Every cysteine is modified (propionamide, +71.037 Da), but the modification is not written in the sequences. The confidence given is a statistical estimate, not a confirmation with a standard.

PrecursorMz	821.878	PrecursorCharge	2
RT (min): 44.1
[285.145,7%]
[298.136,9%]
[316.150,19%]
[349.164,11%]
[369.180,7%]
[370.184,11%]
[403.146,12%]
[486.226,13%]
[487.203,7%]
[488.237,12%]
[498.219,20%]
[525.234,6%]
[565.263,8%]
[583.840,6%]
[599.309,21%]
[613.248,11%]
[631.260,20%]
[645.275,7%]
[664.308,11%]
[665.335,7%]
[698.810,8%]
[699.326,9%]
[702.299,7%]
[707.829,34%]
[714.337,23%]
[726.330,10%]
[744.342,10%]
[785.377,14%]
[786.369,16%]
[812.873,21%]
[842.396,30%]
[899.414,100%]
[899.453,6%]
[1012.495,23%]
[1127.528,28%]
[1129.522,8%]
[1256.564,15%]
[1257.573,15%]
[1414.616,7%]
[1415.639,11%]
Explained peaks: 349.164 = y2+ +CR, 486.226 = y3+ +H, 599.309 = y4+ +L, 714.337 = y5+ +D, 785.377 = y6+ +A, 842.396 = y7+ +G, 899.414 = y8+ +G, 1012.495 = y9+ +L, 1127.528 = y10+ +D, 1256.564 = y11+ +E, 664.308 = y12++ +A, 707.829 = y13++ +S, 316.150 = b3+ +EVS, 631.260 = b6+ +AED, 744.342 = b7+ +L, 698.810 = y13-H2O++, 298.136 = b3-H2O+, 369.180 = b4-H2O+, 498.219 = b5-H2O+, 613.248 = b6-H2O+, 726.330 = b7-H2O+, 812.873 = parent-H2O++, 403.146 = int(SAED), 1257.573 = y11+ 13C
Proposed peptides:
#1 EVSAEDLGGADLHCR [near certain]
Modifications: only the fixed ones | Calculated monoisotopic mass: 1641.7417 Da | Source protein: Methylcrotonoyl-CoA carboxylase beta chain, mitochondrial (MCCC2, Q9HCC0) | Location: 254-268 | Measured neutral mass: 1641.741 Da | Specificity: one end was not made by the enzyme | Stretches of unproven order: E1-V2, C14-R15

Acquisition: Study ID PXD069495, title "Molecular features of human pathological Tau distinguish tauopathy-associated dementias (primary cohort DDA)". Sample: Homo sapiens. The enzyme used for digestion was trypsin. The instrument in this experiment was timsTOF Pro.